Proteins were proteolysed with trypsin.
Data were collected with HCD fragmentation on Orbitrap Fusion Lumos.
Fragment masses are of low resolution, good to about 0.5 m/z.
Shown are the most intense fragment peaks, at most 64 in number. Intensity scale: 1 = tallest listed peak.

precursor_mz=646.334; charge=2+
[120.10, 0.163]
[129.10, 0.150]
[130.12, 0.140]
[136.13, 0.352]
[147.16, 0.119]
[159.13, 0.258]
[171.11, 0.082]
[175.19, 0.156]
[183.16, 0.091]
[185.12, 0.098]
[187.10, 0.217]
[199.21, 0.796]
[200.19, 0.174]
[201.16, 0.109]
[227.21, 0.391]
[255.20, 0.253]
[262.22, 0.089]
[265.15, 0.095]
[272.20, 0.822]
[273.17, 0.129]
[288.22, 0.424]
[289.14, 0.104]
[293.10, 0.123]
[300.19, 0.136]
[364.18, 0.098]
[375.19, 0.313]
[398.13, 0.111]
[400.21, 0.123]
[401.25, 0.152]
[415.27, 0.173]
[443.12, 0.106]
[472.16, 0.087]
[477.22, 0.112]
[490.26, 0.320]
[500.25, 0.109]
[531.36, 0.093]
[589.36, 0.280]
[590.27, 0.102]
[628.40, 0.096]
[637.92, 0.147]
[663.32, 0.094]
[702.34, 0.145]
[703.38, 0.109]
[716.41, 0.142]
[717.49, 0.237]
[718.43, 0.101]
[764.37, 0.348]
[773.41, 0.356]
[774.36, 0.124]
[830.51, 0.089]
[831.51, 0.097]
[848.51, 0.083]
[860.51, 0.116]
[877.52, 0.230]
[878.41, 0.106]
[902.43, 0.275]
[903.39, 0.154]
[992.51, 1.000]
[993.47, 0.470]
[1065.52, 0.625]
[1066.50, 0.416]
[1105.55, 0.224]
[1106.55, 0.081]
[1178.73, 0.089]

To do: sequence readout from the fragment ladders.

The 2+ precursor at m/z 646.334 corresponds to a neutral mass of 1290.653 Da.

Starting from water plus a proton (19.018), the y series reads from the C-terminus:
y1 147.16: +128.14 = K/Q
y2 375.19: +228.03 = C(+125.05)
y3 490.26: +115.07 = D
y4 589.36: +99.10 = V
y5 702.34: +112.98 = L/I
y6 773.41: +71.07 = A
y7 902.43: +129.02 = E
y8 1065.52: +163.09 = Y
y9 1178.73: +113.21 = L/I
Step from the final y ion to the whole peptide (MH+): 112.93 = L/I

Match: LLYEALVDC(+125.05)K, calculated mass 1290.653 Da. Caveat: nothing in these steps tells L from I or K from Q.

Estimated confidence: 0.99
Labelled peaks: 199.21 a2, 1065.52 y8, 1066.50 y8 13C, 227.21 b2, 773.41 y6, 136.13 Y immonium, 490.26 y3, 375.19 y2, 589.36 y4, 902.43 y7, 903.39 y7 13C, 129.10 y1-H2O, 702.34 y5, 774.36 y6 13C, 147.16 y1, 1178.73 y9